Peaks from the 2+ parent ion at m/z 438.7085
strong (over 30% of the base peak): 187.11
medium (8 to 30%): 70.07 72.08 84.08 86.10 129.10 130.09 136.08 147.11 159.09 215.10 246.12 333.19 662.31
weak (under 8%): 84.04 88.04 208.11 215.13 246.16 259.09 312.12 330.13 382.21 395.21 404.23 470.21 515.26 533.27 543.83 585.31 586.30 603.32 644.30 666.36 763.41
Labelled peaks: V immonium 72.08, E-H2O immonium 84.04, K-NH3 immonium 84.08, a1 88.04, y1-H2O 129.10, y1-NH3 130.09, y1 147.11, W immonium 159.09, a2 187.11, b2 215.10, int EE 259.09, int EEA-H2O 312.12, int EEA 330.13, y2 333.19, y3 404.23, y4-H2O 515.26, y4 533.27, y5-H2O 644.30, y5 662.31
Best hit: DVEEAWK (confident, 99%)
Theoretical neutral mass: 875.4025 Da; Bond coverage: 5 of 6; Observed mass: 875.402 Da; Stretches of unproven order: D1-V2

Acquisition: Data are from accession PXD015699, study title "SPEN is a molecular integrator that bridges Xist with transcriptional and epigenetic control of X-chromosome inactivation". Species of origin: Mus musculus. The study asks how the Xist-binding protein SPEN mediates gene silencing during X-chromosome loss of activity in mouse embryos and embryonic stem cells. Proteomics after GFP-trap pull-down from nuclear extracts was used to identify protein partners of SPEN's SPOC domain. Sample conditions: material: nuclear extract; extract: GFP-trap immunoprecipitate. Digestion of the proteins employed trypsin. Spectra were acquired by HCD fragmentation; the instrument was Q Exactive HF-X.